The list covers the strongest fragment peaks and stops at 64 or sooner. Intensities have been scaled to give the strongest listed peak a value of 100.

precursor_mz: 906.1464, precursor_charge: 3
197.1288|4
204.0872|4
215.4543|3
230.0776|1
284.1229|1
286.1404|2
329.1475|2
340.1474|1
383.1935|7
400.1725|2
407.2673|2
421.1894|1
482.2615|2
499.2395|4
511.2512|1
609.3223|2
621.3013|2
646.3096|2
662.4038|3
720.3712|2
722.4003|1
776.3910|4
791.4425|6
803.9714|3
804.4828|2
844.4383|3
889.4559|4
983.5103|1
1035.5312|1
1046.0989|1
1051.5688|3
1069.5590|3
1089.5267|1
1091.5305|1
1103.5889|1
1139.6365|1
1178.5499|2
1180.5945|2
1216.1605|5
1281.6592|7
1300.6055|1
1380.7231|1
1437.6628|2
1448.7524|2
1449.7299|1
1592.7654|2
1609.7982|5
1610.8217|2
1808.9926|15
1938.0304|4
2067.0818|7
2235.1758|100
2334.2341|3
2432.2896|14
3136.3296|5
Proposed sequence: ADVPVPAEESDQLLIRPLGAGQEVGR (90%)
Elemental formula: C117H194N34O40 | Calculated monoisotopic mass: 2715.4192 Da | Bond coverage: 10 of 25 | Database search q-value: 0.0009 | Species: Danio rerio
Explained peaks: internal VP (197.1288); b3+ (286.1404); b4+ (383.1935); b5+ (482.2615); y15++ (803.9714); y10+ (983.5103); y20++ (1069.5590); y11+ (1139.6365); y23++ (1216.1605); y17+ (1808.9926); y18+ (1938.0304); y19+ (2067.0818); y21+ (2235.1758); y22+ (2334.2341)

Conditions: The material is from Danio rerio. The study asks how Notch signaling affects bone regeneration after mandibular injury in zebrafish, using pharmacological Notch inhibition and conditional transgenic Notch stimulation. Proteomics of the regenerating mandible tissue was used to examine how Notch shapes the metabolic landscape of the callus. Sample details: material: regenerating mandible tissue. Enzyme used for proteolysis: trypsin. Data acquired on Q Exactive HF. Charge deconvolution was applied to those fragments whose charge was readable.